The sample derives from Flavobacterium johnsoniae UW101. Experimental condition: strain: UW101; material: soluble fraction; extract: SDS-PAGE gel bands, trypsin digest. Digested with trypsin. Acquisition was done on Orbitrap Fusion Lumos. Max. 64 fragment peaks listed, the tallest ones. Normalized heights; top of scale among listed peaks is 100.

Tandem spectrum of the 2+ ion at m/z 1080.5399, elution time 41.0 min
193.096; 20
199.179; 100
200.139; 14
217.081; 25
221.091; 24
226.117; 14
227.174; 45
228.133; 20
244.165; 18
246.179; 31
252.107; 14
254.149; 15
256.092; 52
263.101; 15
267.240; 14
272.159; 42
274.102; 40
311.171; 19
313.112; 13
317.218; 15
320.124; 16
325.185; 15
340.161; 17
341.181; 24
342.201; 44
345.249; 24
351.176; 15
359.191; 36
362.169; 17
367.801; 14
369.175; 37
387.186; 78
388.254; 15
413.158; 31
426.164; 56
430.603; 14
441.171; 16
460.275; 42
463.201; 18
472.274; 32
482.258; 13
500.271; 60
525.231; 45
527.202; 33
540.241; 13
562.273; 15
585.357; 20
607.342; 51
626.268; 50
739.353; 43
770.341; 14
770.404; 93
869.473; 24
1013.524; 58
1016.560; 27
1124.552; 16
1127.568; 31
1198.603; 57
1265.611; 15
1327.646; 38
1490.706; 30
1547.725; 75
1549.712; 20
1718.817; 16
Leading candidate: IIDTGIGYEANGSVYFDVVK
Match confidence: 99%
Formula: C99H150N22O32
Theoretical neutral mass: 2159.0787 Da
Matched intensity: 66%
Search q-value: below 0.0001
Source protein: Cysteine--tRNA ligase (cysS, A5FHM5)
Taxon: Flavobacterium johnsoniae
Order not shown by the fragments: T4-G5, G12-S13, V19-K20
Fragment ions:
193.096; 20 internal GY-CO
199.179; 100 a2
200.139; 14 ?
217.081; 25 internal DT
221.091; 24 internal GY
226.117; 14 ?
227.174; 45 b2
228.133; 20 internal GIG
244.165; 18 ?
246.179; 31 y2
252.107; 14 ?
254.149; 15 internal TGI-H2O
256.092; 52 internal DTG-H2O
263.101; 15 internal FD
267.240; 14 ?
272.159; 42 internal TGI
274.102; 40 internal DTG
311.171; 19 ?
313.112; 13 ?
317.218; 15 ?
320.124; 16 ?
325.185; 15 ?
340.161; 17 ?
341.181; 24 ?
342.201; 44 b3
345.249; 24 y3
351.176; 15 ?
359.191; 36 ?
362.169; 17 internal FDV
367.801; 14 ?
369.175; 37 ?
387.186; 78 internal IDTG
388.254; 15 ?
413.158; 31 ?
426.164; 56 internal YFD
430.603; 14 ?
441.171; 16 ?
460.275; 42 y4
463.201; 18 ?
472.274; 32 a5
482.258; 13 b5-H2O
500.271; 60 b5
525.231; 45 internal VYFD
527.202; 33 ?
540.241; 13 ?
562.273; 15 ?
585.357; 20 ?
607.342; 51 y5
626.268; 50 ?
739.353; 43 ?
770.341; 14 ?
770.404; 93 y6
869.473; 24 y7
1013.524; 58 y9
1016.560; 27 ?
1124.552; 16 ?
1127.568; 31 y10
1198.603; 57 y11
1265.611; 15 ?
1327.646; 38 y12
1490.706; 30 y13
1547.725; 75 y14
1549.712; 20 ?
1718.817; 16 ?